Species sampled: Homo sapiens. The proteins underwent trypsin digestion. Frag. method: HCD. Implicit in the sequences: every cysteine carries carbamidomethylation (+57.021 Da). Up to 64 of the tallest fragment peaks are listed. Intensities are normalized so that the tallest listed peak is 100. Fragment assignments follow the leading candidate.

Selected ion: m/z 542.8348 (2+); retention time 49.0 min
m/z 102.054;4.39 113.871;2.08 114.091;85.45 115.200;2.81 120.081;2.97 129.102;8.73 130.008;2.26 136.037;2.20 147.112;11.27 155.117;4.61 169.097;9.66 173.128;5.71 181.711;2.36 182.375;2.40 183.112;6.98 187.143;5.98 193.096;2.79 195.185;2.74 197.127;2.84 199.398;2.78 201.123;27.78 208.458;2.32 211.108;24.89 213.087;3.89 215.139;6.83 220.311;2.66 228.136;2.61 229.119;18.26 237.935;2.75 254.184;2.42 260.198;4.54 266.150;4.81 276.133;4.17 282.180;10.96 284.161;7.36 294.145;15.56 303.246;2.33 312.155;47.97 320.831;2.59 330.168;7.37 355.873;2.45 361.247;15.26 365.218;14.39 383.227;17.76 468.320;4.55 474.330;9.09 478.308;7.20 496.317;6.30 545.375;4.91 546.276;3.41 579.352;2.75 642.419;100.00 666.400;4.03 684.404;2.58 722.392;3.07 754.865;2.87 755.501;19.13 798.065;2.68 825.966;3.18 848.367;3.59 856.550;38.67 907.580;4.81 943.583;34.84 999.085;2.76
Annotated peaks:
147.11  y1 +K
260.20  y2 +L
361.25  y3 +T
474.33  y4 +I
545.38  y5 +A
642.42  y6 +P
755.50  y7 +L
856.55  y8 +T
943.58  y9 +S
229.12  b2 +(+42.01)-VS
330.17  b3 +T
129.10  y1-H2O
211.11  b2-H2O
312.16  b3-H2O
114.09  a1
201.12  a2
169.10  int. PA
187.14  int. TL-CO
215.14  int. TL
282.18  int. LPA
383.23  int. TLPA
496.32  int. PAITL
Ranking:
1. (+42.01)-VSTLPAITLK: almost certain
Molecular formula: C50H89N11O15
Error: +1.0 ppm
Matched intensity: 75%
Species: Homo sapiens
Neutral mass: 1083.655 Da
Order taken from the database: none